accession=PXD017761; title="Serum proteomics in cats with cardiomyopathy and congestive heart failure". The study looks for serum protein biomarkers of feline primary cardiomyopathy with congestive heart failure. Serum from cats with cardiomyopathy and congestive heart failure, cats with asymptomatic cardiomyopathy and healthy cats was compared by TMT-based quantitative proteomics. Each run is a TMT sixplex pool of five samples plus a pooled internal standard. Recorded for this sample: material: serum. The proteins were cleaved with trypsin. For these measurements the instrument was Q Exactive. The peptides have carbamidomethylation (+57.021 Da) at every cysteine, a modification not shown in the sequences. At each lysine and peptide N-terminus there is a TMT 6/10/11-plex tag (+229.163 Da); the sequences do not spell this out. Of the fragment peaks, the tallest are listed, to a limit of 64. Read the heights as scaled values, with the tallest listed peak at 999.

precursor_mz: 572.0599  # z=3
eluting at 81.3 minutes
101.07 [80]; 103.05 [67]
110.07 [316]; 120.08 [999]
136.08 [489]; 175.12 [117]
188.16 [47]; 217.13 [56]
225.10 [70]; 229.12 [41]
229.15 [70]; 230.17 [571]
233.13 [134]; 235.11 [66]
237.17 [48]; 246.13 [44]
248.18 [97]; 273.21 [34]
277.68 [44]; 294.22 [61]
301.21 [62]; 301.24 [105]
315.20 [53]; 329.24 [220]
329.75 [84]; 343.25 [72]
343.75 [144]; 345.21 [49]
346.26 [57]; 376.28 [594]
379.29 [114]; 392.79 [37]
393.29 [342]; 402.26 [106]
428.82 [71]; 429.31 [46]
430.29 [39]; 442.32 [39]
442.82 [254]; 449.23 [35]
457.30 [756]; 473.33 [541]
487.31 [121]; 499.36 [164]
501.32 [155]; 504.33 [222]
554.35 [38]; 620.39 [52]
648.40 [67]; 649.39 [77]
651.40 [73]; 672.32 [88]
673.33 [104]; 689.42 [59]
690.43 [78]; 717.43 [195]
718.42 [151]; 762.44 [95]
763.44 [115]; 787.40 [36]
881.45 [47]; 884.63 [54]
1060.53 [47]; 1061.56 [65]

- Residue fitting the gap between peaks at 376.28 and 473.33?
  A difference of 97.05 is observed; it matches proline (P), residue mass 97.05.

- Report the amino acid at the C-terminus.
  That is lysine (K).

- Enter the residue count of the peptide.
  The peptide is 9 residues long.

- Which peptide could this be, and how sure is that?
  KVVVLPFPK
Certainty: firm

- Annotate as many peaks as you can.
  * 120.08 = immonium F
* 230.17 = intact tag
* 237.17 = y2 2+
* 294.22 = b1 2+
* 343.75 = b2 2+
* 376.28 = y1
* 393.29 = b3 2+
* 442.82 = b4 2+
* 473.33 = y2
* 499.36 = b5 2+
* 620.39 = y3
* 884.63 = b4

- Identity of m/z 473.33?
  Peak at m/z 473.33, assigned y2: the last 2 residues (PK), charge 1+.